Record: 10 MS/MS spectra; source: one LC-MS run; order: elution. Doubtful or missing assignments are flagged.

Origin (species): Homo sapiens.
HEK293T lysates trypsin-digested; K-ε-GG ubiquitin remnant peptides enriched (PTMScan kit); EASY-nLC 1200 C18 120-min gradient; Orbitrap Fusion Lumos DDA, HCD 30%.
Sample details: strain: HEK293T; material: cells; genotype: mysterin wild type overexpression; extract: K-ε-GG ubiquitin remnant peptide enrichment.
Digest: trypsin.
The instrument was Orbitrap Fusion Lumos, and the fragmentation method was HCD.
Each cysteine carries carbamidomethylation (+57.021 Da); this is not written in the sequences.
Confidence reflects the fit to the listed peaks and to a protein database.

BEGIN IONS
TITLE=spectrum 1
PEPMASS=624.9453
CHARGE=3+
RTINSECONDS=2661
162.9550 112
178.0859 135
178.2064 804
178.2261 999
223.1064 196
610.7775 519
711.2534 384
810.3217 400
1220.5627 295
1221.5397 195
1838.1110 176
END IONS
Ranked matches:
1. YSSVSEPAK(gg)VSECCR (60%)
Ions assigned: 223.1064 a2, 610.7775 y9++, 711.2534 y5, 810.3217 y6, 1220.5627 y9

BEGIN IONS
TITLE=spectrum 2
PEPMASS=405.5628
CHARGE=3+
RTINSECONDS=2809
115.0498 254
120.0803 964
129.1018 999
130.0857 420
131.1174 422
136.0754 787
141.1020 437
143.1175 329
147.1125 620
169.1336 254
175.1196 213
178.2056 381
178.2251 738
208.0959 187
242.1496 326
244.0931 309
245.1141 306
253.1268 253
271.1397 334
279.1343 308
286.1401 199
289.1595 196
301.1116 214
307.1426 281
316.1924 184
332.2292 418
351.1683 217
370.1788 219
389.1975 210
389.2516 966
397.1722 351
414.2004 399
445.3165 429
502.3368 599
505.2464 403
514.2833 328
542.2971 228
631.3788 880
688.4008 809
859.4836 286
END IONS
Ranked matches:
1. IQDGLGELK(gg)K (99%)
Mass error: -0.1 ppm
Ions assigned: 129.1018 y1-H2O, 130.0857 y1-NH3, 147.1125 y1, 242.1496 b2, 286.1401 internal DGL, 316.1924 y4++, 389.2516 y2, 397.1722 b4-NH3, 414.2004 b4, 502.3368 y3, 542.2971 y9-H2O++, 631.3788 y4, 688.4008 y5

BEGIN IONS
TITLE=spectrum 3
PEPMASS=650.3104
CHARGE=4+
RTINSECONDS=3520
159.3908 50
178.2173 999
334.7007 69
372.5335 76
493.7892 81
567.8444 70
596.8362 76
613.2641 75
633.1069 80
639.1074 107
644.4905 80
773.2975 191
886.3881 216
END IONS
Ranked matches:
1. EFEK(gg)ALCRPGPDVVICDEGHR (60%)
Ions assigned: 613.2641 y5, 773.2975 y6, 886.3881 y7

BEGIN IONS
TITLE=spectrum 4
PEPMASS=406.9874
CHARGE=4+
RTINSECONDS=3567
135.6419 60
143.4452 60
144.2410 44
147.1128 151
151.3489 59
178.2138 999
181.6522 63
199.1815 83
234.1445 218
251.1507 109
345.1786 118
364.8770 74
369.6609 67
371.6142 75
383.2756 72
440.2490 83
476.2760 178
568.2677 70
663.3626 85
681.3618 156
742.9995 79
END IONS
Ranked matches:
1. LLHTDTLLK(gg)IESK (90%)
Mass error: +0.6 ppm
Ions assigned: 147.1128 y1, 199.1815 a2, 234.1445 y2, 345.1786 y3-H2O, 476.2760 y4, 681.3618 b6

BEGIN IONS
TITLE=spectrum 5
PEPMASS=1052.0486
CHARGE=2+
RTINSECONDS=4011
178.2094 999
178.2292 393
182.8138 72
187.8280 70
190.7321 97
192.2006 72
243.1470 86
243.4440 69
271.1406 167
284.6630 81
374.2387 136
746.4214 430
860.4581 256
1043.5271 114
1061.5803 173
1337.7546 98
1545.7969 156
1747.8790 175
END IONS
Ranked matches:
1. LK(gg)AMDQEITVNPQFVQK (90%)
Mass error: -0.2 ppm
Ions assigned: 374.2387 y3, 746.4214 y6, 860.4581 y7, 1043.5271 b8, 1545.7969 y13, 1747.8790 y15

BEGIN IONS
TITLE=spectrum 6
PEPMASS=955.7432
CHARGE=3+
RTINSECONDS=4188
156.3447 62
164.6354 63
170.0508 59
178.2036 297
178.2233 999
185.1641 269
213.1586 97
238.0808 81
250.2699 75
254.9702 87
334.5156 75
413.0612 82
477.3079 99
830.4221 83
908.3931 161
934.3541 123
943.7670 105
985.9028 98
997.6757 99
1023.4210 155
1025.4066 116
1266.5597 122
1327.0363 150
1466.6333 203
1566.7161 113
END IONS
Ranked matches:
1. LVFDDFCDSSNVSNK(gg)DSSEDDISR (60%)
Ions assigned: 185.1641 a2, 213.1586 b2, 908.3931 y8, 1023.4210 y9, 1327.0363 y22++, 1466.6333 y12

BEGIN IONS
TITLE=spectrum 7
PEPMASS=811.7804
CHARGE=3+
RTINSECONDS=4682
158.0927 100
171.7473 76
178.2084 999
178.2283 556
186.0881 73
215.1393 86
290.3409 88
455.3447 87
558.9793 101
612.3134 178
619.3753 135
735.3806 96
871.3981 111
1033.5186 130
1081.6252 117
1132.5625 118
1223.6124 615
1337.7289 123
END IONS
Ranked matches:
1. NASGSVILK(gg)ILPSYQEPHLPR (60%)
Ions assigned: 158.0927 a2, 186.0881 b2, 612.3134 y10++, 619.3753 y5, 1223.6124 y10

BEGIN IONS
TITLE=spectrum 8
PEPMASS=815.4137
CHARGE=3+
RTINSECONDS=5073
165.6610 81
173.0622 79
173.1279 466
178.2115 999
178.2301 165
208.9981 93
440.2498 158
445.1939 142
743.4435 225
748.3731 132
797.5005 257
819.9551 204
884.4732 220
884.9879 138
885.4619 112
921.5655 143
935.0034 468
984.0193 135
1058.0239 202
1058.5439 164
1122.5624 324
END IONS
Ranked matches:
1. SIEDMTEEAFQK(gg)HIQALAIR (90%)
Mass error: +1.1 ppm
Ions assigned: 173.1279 a2, 445.1939 b4, 819.9551 y13++, 884.4732 y14++, 921.5655 y8, 935.0034 y15++, 1058.0239 y17++, 1122.5624 y18++

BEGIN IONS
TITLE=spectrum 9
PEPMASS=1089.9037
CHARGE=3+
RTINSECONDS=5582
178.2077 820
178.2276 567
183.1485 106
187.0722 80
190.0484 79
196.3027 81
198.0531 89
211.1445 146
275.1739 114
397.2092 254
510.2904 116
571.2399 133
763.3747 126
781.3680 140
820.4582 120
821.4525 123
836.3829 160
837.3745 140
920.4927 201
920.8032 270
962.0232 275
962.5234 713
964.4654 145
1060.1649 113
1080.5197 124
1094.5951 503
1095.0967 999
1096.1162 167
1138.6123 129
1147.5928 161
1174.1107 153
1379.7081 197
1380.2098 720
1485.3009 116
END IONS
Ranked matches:
1. ADIPLPEGEASPPAPPLKQVLEMQEQLQK(gg) (55%)
2. ADIPLPEGEASPPAPPLK(gg)QVLEMQEQLQK (5%)
Ions assigned (best match): 187.0722 b2, 397.2092 b4, 510.2904 b5, 962.0232 y15++, 1080.5197 b11, 1094.5951 y18++, 1095.0967 y18++ iso1, 1379.7081 y24++

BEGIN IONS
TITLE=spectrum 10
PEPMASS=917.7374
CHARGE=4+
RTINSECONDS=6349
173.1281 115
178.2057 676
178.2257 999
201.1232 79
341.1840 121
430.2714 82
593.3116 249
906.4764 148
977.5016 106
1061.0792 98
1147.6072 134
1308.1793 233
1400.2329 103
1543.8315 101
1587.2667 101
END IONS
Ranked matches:
1. SLTGVVNAQALTSAFSPHTK(gg)PWIGLAEALGTLM(ox)R (60%)
Ions assigned: 173.1281 a2, 201.1232 b2, 341.1840 b4-H2O, 593.3116 y5, 906.4764 y8, 977.5016 y9, 1061.0792 y18++, 1147.6072 y11, 1543.8315 y14